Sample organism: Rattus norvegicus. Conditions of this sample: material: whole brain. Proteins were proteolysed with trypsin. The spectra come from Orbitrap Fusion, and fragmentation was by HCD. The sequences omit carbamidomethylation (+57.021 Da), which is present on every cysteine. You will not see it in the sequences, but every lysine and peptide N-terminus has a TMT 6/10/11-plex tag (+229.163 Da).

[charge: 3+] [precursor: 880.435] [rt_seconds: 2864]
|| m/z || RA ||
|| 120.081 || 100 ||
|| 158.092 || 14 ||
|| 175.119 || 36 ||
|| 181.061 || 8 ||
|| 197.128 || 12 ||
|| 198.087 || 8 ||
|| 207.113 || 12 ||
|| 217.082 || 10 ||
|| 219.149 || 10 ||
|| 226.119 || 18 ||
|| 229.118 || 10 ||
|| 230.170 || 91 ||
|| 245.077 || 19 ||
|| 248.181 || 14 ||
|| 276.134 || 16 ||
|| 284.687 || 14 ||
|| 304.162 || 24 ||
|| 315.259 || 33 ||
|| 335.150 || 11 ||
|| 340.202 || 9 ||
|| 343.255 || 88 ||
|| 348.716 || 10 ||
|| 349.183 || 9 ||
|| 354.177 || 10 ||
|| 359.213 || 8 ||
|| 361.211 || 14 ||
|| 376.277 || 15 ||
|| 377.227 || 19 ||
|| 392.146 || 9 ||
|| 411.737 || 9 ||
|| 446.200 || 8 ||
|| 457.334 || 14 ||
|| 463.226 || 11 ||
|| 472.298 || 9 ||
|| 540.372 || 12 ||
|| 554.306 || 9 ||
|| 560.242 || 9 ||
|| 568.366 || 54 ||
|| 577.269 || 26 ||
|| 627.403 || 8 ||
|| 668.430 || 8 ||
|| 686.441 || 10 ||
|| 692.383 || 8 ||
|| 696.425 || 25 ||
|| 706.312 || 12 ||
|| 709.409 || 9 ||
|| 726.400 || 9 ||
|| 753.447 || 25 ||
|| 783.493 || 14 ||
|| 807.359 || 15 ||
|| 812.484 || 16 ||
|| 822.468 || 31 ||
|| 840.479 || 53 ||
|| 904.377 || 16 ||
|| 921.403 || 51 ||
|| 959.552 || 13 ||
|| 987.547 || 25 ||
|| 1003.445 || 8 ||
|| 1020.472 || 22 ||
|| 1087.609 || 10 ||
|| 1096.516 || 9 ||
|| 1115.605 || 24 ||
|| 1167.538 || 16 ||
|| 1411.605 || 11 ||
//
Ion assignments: {"y1": 175.12, "y3": 349.18, "y4": 463.23, "y5": 577.27, "y6": 706.31, "y7": 807.36, "y8": 921.40, "y9": 1020.47, "y10": 1167.54, "y12": 1411.61, "b1": 343.26, "b3": 568.37, "b4": 696.43, "b5": 753.45, "b6": 840.48, "b7": 987.55, "b8": 1115.61, "y1-NH3": 158.09, "y4-NH3": 446.20, "y5-NH3": 560.24, "y8-NH3": 904.38, "y9-NH3": 1003.45, "b6-H2O": 822.47, "a1": 315.26, "a3": 540.37, "a4": 668.43, "a6": 812.48, "a7": 959.55, "a8": 1087.61, "int(DE-CO)": 217.08, "int(PQ)": 226.12, "int(ID)": 229.12, "int(DE)": 245.08, "int(FQ)": 276.13, "int(PQQ)": 354.18, "int(DEF)": 392.15, "immonium F": 120.08, "whole tag": 230.17}
Proposed peptide: LPQQGSFQIDEFVNTENNSSR
Confidence in the match: 0.99
Molecular formula: C110[13C]4H176N31[15N]O40
Explained intensity: 77%
Species: Rattus norvegicus
Neutral mass: 2638.283 Da